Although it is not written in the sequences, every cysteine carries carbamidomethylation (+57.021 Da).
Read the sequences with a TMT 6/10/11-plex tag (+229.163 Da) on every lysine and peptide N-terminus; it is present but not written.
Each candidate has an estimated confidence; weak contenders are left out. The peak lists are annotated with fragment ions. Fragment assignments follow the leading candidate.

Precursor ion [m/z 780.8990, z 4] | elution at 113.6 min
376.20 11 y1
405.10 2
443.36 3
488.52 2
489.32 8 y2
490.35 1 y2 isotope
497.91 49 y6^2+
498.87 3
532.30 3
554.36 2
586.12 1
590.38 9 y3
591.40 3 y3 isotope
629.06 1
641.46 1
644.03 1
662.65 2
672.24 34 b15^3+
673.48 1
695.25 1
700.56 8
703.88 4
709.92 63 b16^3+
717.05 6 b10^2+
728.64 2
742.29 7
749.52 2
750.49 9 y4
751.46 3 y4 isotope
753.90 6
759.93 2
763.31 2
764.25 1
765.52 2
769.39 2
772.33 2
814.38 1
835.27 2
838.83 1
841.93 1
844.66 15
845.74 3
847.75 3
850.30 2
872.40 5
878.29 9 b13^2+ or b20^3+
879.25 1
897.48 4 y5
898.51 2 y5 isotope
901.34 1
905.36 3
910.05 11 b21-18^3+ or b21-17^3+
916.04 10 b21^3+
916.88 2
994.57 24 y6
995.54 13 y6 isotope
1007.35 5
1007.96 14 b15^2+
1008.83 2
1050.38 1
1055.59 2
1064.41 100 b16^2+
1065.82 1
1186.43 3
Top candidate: LTESYNSHRDPPEEEIPFCTLK
Conf.: 0.99
PTMs: only the fixed ones | Monoisotopic mass: 3119.5639 Da | Error: +0.9 ppm | Cleavages seen: 8 of 21 | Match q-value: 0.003 | From protein: Ubiquitin-like modifier-activating enzyme 6 (UBA6, A0AVT1) | Organism: Homo sapiens | Neutral mass: 3119.567 Da | Residues whose order the peaks leave open: L1-D10, P11-E15

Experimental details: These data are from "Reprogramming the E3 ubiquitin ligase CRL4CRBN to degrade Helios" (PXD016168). Organism(s): Homo sapiens. Recorded for this sample: run type: fraction series; strain: Jurkat; material: cells; health: T-cell acute lymphoblastic leukemia cell line; time: 4 hours; tmt channels: vehicle (DMSO) x3, ALV1 1 µM, ALV2 1 µM; fraction: 2. Digested with trypsin. Instrument = Orbitrap Fusion Lumos; fragmentation = CID. Low-resolution MS/MS; allow 0.5 m/z on fragment masses.